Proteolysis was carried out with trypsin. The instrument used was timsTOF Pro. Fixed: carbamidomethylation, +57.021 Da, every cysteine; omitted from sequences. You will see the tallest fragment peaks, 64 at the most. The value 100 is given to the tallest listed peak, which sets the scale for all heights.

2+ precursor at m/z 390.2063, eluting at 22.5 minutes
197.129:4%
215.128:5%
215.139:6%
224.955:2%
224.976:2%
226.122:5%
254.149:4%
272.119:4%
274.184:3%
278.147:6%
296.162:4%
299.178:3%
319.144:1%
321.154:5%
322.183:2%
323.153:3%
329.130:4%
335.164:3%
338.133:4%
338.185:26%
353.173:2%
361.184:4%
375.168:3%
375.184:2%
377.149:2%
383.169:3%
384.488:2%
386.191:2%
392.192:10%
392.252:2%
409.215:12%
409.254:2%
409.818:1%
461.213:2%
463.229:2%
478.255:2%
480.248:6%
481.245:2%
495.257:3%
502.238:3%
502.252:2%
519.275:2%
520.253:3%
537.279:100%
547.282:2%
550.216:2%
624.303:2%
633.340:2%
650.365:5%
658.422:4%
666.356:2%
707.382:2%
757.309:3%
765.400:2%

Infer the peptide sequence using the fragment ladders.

A precursor at m/z 390.2063 with charge 2+ means a neutral mass of 778.398 Da.

y series read C-terminus first; origin at water plus a proton (19.018):
y2 338.185: +319.167 = a gap (could be R + Y, in either order)
y3 409.215: +71.030 = A
y4 480.248: +71.033 = A
y5 537.279: +57.031 = G
y6 650.365: +113.086 = L/I
Between the last y ion and the whole peptide (MH+): 129.04 = E

These steps get as far as ELGAA[gap 319.167], leaving the gaps open. I and L are not distinguished.

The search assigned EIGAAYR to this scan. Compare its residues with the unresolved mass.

YR weighs 319.164, for the gap of 319.167.
Its calculated mass is 778.397 Da, and the precursor gives 778.398.

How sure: very strong
Peak assignments: 215.14 = a2 | 321.15 = y2-NH3 | 338.19 = y2 | 392.19 = y3-NH3 | 409.22 = y3 | 463.23 = y4-NH3 | 480.25 = y4 | 520.25 = y5-NH3 | 537.28 = y5 | 633.34 = y6-NH3 | 650.37 = y6